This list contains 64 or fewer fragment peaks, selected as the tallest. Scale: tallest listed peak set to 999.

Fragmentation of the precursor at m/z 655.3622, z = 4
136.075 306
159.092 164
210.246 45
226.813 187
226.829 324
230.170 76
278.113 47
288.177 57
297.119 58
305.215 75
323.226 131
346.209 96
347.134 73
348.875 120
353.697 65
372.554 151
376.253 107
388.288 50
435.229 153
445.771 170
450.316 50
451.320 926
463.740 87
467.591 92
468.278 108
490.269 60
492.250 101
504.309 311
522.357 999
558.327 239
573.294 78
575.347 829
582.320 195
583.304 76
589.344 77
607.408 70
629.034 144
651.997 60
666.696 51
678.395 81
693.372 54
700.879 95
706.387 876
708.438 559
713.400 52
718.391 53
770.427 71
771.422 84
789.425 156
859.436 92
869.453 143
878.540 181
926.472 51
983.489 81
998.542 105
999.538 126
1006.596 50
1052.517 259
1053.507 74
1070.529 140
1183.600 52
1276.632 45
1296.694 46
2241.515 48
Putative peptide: [TMTpro]-AQAMYGGSLLSTQQGLWAK[TMTpro]
Reliability: 0.99
Modified residues: a TMTpro tag on the N-terminus and a TMTpro tag on K19
Molecular formula: C105[13C]14H190N26[15N]4O33S
Cleavages seen: 15 of 18
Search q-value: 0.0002
Measured neutral mass: 2617.420 Da
Ions assigned:
136.075 306 Imm-Y
159.092 164 Imm-W
210.246 45 none
226.813 187 none
226.829 324 none
230.170 76 none
278.113 47 int(YGG)
288.177 57 none
297.119 58 none
305.215 75 cleaved tag
323.226 131 none
346.209 96 y3-NH3++
347.134 73 none
348.875 120 none
353.697 65 none
372.554 151 none
376.253 107 b1+
388.288 50 none
435.229 153 none
445.771 170 none
450.316 50 none
451.320 926 y1+
463.740 87 none
467.591 92 none
468.278 108 none
490.269 60 none
492.250 101 none
504.309 311 b2+
522.357 999 y2+
558.327 239 none
573.294 78 none
575.347 829 b3+
582.320 195 none
583.304 76 none
589.344 77 none
607.408 70 none
629.034 144 none
651.997 60 none
666.696 51 none
678.395 81 a4+
693.372 54 none
700.879 95 none
706.387 876 b4+
708.438 559 y3+
713.400 52 none
718.391 53 none
770.427 71 none
771.422 84 none
789.425 156 none
859.436 92 none
869.453 143 b5+
878.540 181 y5+
926.472 51 b6+
983.489 81 b7+
998.542 105 none
999.538 126 none
1006.596 50 y6+
1052.517 259 b8-H2O+
1053.507 74 b8-NH3+
1070.529 140 b8+
1183.600 52 b9+
1276.632 45 none
1296.694 46 b10+
2241.515 48 none

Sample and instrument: Proteins were cut into peptides with trypsin. MS/MS acquired on Orbitrap Fusion Lumos.